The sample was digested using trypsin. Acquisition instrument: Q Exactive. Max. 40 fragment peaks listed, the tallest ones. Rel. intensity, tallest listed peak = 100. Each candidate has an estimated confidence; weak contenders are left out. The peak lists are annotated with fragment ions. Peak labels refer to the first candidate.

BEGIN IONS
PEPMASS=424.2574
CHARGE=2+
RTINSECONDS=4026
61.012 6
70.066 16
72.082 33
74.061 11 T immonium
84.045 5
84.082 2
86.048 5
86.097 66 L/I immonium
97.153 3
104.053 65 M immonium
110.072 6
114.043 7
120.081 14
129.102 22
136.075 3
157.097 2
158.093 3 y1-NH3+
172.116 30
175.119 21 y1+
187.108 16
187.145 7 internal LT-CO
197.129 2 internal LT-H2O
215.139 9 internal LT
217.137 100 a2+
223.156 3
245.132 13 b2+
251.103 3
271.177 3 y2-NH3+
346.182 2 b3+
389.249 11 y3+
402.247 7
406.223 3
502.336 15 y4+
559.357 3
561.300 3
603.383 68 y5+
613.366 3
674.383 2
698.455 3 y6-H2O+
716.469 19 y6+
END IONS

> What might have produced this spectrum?
MLTLTLR, very high, 99%